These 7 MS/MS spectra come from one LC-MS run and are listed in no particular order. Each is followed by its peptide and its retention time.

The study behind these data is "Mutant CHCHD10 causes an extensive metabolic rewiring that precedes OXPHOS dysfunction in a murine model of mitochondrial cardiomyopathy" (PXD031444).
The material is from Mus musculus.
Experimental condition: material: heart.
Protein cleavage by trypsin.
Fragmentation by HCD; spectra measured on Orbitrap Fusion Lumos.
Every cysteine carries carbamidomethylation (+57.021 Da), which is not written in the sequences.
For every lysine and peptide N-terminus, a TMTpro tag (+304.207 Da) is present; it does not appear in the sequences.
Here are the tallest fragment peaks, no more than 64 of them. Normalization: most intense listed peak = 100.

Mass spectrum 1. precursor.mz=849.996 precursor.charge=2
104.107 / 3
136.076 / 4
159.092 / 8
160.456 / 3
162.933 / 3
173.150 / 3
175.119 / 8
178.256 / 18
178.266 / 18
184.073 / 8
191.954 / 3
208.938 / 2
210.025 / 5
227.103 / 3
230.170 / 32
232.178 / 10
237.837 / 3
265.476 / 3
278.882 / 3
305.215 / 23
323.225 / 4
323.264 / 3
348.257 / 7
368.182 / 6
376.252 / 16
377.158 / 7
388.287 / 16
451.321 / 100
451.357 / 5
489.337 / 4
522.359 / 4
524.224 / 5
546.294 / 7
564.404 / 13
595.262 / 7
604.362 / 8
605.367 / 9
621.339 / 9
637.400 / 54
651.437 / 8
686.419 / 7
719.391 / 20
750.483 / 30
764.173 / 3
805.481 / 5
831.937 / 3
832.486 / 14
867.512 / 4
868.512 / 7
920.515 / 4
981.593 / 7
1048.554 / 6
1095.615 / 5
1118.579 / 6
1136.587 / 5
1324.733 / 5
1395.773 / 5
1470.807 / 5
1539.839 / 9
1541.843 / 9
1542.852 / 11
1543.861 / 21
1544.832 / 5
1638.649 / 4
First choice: ALDDISESIK (confidence 99%)
Assignments: 305.215 = whole tag; 348.257 = a(1); 376.252 = b(1); 451.321 = y(1); 489.337 = b(2); 564.404 = y(2); 604.362 = b(3); 651.437 = y(3); 719.391 = b(4); 867.512 = y(5); 1048.554 = b(7); 1095.615 = y(7)
RT: 66.9 min

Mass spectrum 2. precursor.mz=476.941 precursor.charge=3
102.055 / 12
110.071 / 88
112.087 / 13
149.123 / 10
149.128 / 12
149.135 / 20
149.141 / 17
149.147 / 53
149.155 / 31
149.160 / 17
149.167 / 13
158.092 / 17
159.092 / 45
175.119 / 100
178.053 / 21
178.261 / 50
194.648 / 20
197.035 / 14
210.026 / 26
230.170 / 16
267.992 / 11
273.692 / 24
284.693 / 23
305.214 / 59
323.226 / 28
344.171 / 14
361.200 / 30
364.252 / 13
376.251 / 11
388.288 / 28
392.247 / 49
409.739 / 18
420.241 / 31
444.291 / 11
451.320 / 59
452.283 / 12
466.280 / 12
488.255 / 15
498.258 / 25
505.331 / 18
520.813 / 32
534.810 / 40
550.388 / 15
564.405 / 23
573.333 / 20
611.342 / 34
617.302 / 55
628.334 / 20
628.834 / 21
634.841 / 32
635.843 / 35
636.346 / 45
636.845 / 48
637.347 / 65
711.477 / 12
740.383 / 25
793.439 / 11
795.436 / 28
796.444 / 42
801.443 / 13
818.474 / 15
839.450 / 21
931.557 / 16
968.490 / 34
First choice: REVELHWR (confidence 99%)
Assignments: 102.055 = imm E; 110.071 = imm H; 112.087 = imm R-NH3; 158.092 = y(1)-NH3; 159.092 = imm W; 175.119 = y(1); 305.214 = whole tag; 344.171 = y(2)-NH3; 361.200 = y(2); 409.739 = b(4)++; 466.280 = b(5)++; 498.258 = y(3); 534.810 = b(6)++; 573.333 = b(2)-NH3; 611.342 = y(4); 740.383 = y(5); 801.443 = b(4)-NH3; 818.474 = b(4); 839.450 = y(6); 931.557 = b(5); 968.490 = y(7)
RT: 30.0 min

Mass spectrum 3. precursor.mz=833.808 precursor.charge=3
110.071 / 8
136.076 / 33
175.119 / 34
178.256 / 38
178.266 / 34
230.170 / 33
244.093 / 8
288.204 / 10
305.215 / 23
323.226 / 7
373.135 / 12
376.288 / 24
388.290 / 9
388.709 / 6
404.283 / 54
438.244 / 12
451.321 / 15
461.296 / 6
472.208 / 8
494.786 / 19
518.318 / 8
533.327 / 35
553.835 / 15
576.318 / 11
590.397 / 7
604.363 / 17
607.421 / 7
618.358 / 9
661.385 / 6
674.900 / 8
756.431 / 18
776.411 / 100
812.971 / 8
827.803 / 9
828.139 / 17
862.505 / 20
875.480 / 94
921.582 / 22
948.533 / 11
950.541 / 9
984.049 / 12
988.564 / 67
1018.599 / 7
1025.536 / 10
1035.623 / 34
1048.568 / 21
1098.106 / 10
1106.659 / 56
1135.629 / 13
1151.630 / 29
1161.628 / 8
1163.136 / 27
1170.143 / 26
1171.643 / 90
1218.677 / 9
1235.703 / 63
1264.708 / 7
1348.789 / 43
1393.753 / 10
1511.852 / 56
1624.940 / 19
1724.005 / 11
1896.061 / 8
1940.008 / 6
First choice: VEAGDVIYIEANSGAVKR (confidence 99%)
Assignments: 136.076 = imm Y; 175.119 = y(1); 244.093 = internal AGD; 305.215 = whole tag; 373.135 = internal EAGD; 376.288 = a(1); 404.283 = b(1); 461.296 = y(6)++; 518.318 = y(7)++; 533.327 = b(2); 553.835 = y(8)++; 590.397 = y(2)-NH3; 604.363 = b(3); 607.421 = y(2); 618.358 = y(9)++; 661.385 = b(4); 674.900 = y(10)++; 756.431 = y(11)++; 776.411 = b(5); 812.971 = y(12)++; 827.803 = precursor-H2O+++; 828.139 = precursor-NH3+++; 862.505 = y(13)++; 875.480 = b(6); 921.582 = y(6); 948.533 = y(15)++; 984.049 = y(16)++; 988.564 = b(7); 1018.599 = y(7)-NH3; 1035.623 = y(7); 1048.568 = y(17)++; 1106.659 = y(8); 1151.630 = b(8); 1218.677 = y(9)-NH3; 1235.703 = y(9); 1264.708 = b(9); 1348.789 = y(10); 1393.753 = b(10); 1511.852 = y(11); 1624.940 = y(12); 1724.005 = y(13); 1896.061 = y(15)
RT: 64.4 min

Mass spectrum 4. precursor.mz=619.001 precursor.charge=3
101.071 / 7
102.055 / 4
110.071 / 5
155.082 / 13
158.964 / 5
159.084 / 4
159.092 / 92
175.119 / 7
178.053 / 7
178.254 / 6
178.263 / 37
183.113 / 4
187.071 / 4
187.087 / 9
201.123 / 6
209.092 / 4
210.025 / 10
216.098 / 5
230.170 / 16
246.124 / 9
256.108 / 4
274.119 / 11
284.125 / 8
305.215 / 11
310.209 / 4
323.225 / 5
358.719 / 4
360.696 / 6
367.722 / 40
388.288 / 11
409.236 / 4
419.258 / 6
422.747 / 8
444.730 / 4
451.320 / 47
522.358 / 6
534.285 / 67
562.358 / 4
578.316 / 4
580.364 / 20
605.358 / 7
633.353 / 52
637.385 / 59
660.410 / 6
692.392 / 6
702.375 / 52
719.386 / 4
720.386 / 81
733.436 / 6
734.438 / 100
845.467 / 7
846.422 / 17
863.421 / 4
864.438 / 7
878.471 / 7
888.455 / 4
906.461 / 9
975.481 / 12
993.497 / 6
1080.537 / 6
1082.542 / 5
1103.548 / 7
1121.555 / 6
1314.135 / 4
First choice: NDVSWSQPGEK (confidence 99%)
Assignments: 101.071 = imm Q; 102.055 = imm E; 155.082 = internal PG; 159.092 = imm W; 187.071 = internal GE; 216.098 = internal SQ; 246.124 = internal SW-CO; 256.108 = internal SW-H2O; 274.119 = internal SW; 284.125 = internal PGE; 305.215 = whole tag; 358.719 = y(4)-H2O++; 367.722 = y(4)++; 419.258 = b(1); 422.747 = y(5)-H2O++; 451.320 = y(1); 534.285 = b(2); 562.358 = y(2)-H2O; 580.364 = y(2); 605.358 = a(3); 633.353 = b(3); 637.385 = y(3); 692.392 = a(4); 702.375 = b(4)-H2O; 720.386 = b(4); 734.438 = y(4); 845.467 = y(5)-NH3; 878.471 = a(5); 888.455 = b(5)-H2O; 906.461 = b(5); 975.481 = b(6)-H2O; 993.497 = b(6); 1103.548 = b(7)-H2O; 1121.555 = b(7)
RT: 41.8 min

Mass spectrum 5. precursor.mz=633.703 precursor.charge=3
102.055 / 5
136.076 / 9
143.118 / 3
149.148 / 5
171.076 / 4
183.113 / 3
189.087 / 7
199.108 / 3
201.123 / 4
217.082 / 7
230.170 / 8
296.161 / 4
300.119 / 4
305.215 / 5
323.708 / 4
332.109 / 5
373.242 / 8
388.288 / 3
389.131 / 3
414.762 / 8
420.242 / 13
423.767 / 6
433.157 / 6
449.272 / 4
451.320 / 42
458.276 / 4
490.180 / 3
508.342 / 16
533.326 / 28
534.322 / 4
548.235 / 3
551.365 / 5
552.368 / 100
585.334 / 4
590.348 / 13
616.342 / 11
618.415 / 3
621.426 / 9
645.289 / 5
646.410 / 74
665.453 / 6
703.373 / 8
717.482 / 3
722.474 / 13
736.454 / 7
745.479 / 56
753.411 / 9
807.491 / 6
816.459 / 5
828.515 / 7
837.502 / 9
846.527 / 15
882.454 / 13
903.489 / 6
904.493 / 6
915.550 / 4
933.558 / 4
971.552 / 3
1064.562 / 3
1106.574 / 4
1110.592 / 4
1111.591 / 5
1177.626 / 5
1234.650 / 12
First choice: DILVTSEDGITK (confidence 99%)
Assignments: 102.055 = imm E; 171.076 = internal TS-H2O; 183.113 = internal VT-H2O; 189.087 = internal TS; 201.123 = internal VT; 217.082 = internal SE; 305.215 = whole tag; 332.109 = internal SED; 389.131 = internal SEDG; 420.242 = b(1); 433.157 = internal TSED; 451.320 = y(1); 533.326 = b(2); 552.368 = y(2); 618.415 = a(3); 646.410 = b(3); 665.453 = y(3); 717.482 = a(4); 722.474 = y(4); 745.479 = b(4); 828.515 = b(5)-H2O; 837.502 = y(5); 846.527 = b(5); 915.550 = b(6)-H2O; 933.558 = b(6); 1177.626 = b(8); 1234.650 = b(9)
RT: 63.0 min

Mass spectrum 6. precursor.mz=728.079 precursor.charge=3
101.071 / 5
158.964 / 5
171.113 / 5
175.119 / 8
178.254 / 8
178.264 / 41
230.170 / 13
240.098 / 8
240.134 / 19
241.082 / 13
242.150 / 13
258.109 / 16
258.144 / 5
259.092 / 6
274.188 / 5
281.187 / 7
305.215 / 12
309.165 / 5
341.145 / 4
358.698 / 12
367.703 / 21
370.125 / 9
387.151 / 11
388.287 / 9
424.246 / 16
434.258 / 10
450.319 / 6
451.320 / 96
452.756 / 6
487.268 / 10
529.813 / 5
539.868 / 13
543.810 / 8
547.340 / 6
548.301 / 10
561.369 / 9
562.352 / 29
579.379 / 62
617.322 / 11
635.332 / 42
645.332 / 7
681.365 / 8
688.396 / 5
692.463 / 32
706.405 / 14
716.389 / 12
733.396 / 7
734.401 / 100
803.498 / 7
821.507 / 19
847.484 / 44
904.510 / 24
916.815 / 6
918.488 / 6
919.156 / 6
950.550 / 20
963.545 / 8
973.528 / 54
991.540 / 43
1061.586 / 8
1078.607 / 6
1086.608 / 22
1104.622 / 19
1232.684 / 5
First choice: ENSVLGSIQEELQK (confidence 99%)
Assignments: 101.071 = imm Q; 171.113 = internal LG; 240.098 = internal QE-H2O; 240.134 = internal LGS-H2O; 241.082 = internal EE-H2O; 242.150 = internal IQ; 258.109 = internal QE; 258.144 = internal LGS; 259.092 = internal EE; 305.215 = whole tag; 387.151 = internal QEE; 434.258 = b(1); 451.320 = y(1); 548.301 = b(2); 561.369 = y(2)-H2O; 562.352 = y(2)-NH3; 579.379 = y(2); 617.322 = b(3)-H2O; 635.332 = b(3); 692.463 = y(3); 706.405 = a(4); 716.389 = b(4)-H2O; 734.401 = b(4); 803.498 = y(4)-H2O; 821.507 = y(4); 847.484 = b(5); 904.510 = b(6); 950.550 = y(5); 963.545 = a(7); 973.528 = b(7)-H2O; 991.540 = b(7); 1061.586 = y(6)-NH3; 1078.607 = y(6); 1086.608 = b(8)-H2O; 1104.622 = b(8); 1232.684 = b(9)
RT: 85.4 min

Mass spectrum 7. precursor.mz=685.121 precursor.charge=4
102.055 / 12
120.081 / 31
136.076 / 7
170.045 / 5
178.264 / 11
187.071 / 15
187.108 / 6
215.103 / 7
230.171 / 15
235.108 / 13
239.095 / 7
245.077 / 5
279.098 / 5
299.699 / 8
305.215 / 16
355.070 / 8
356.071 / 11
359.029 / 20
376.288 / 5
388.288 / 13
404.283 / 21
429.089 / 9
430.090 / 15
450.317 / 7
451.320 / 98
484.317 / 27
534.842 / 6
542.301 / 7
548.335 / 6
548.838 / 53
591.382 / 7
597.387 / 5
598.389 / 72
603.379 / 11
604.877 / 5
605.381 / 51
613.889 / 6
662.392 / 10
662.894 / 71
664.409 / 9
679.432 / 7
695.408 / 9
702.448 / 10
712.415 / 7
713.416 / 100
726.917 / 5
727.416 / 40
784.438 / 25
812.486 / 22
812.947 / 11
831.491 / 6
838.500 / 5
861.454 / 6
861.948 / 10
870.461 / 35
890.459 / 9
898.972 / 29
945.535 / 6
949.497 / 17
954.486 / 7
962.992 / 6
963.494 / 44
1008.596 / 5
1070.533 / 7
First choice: VMKELDENGDGEVDFK (confidence 99%)
Assignments: 102.055 = imm E; 120.081 = imm F; 187.071 = internal GE; 187.108 = internal VD-CO; 215.103 = internal VD; 245.077 = internal DE; 299.699 = y(2)++; 305.215 = whole tag; 376.288 = a(1); 404.283 = b(1); 451.320 = y(1); 484.317 = b(3)++; 548.838 = b(4)++; 598.389 = y(2); 605.381 = b(5)++; 662.894 = b(6)++; 695.408 = y(3)-H2O; 713.416 = y(3); 727.416 = b(7)++; 784.438 = b(8)++; 812.486 = y(4); 812.947 = b(9)++; 861.454 = b(10)-H2O++; 861.948 = b(10)-NH3++; 870.461 = b(10)++; 890.459 = b(11)-NH3++; 898.972 = b(11)++; 954.486 = b(12)-H2O++; 963.494 = b(12)++; 1070.533 = b(14)++
RT: 66.2 min